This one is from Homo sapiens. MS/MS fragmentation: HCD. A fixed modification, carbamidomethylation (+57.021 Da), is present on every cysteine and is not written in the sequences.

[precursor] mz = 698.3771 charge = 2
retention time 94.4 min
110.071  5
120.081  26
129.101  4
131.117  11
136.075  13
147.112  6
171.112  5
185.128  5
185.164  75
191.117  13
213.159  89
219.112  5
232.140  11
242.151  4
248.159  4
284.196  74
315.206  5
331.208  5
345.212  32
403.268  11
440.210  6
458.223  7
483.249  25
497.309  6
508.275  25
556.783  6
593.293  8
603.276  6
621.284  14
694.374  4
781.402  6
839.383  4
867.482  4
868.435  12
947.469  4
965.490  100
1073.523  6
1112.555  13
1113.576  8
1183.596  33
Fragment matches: 965.49 is y9, 213.16 is b2, 185.16 is a2, 284.20 is b3, 1183.60 is y11, 345.21 is y3, 120.08 is imm(F), 508.28 is y4, 483.25 is y9²⁺, 621.28 is internal PSSSVY, 1112.56 is y10, 191.12 is internal AF-CO, 136.08 is imm(Y), 868.44 is y8, 458.22 is internal PSSSV, 556.78 is y10²⁺, 147.11 is y1, 781.40 is y7, 219.11 is internal AF, 171.11 is internal VA, 248.16 is y2, 694.37 is y6, 129.10 is y1-H2O
Assignment: LVAFPSSSVYPTK (prob. 99%)
Molecular formula: C66H102N14O19 | Monoisotopic mass: 1394.7446 Da | Precursor error: -3.5 ppm | Backbone bonds with an ion: 10 of 12 | Protein match: DNA replication licensing factor MCM3 (MCM3, P25205) | Location: 165-177 | Species: Homo sapiens | Precursor neutral mass: 1394.740 Da | Residues whose order the peaks leave open: L1-V2, S8-V9